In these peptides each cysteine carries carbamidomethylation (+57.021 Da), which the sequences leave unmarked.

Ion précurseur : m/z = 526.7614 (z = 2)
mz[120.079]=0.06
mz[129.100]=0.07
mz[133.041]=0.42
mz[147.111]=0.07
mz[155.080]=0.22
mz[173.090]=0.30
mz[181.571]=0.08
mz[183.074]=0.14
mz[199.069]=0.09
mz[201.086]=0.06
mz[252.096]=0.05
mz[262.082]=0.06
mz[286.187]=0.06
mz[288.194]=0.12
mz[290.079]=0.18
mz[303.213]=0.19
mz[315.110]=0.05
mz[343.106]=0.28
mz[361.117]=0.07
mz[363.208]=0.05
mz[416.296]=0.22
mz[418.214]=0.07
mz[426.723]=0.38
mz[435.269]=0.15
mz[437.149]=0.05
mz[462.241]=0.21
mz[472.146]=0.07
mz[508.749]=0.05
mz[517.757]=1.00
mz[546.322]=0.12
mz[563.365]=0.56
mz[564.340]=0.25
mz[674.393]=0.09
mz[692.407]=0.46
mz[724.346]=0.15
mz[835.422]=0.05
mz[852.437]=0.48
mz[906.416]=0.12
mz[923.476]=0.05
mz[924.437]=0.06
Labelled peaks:
m/z 120.079: F immonium
m/z 129.100: y1-H2O
m/z 133.041: C(cam) immonium
m/z 147.111: y1
m/z 173.090: a2
m/z 183.074: b2-H2O
m/z 201.086: b2
m/z 262.082: internal CE-CO
m/z 286.187: y2-NH3
m/z 290.079: internal CE
m/z 303.213: y2
m/z 343.106: b3-H2O
m/z 361.117: b3
m/z 416.296: y3
m/z 426.723: y6²⁺
m/z 437.149: internal CEF
m/z 462.241: y7²⁺
m/z 472.146: b4-H2O
m/z 517.757: parent-H2O²⁺
m/z 563.365: y4
m/z 674.393: y5-H2O
m/z 692.407: y5
m/z 852.437: y6
m/z 906.416: b7
m/z 923.476: y7
Candidate: EACEFLRK (0.99)
Elemental formula: C45H73N13O14S | Monoisotopic mass: 1051.5121 Da | Precursor mass error: -3.6 ppm | Backbone bonds with an ion: 7 of 7 | Protein match: Lactotransferrin (LTF, P02788) | Protein positions: 703-710 | Observed mass: 1051.508 Da | Order taken from the database: none

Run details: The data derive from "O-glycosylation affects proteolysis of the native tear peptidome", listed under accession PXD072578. In terms of species, the sample is from Homo sapiens. The peptides were not produced by a protease digestion step. Spectra were acquired by HCD fragmentation; the instrument was Orbitrap Eclipse.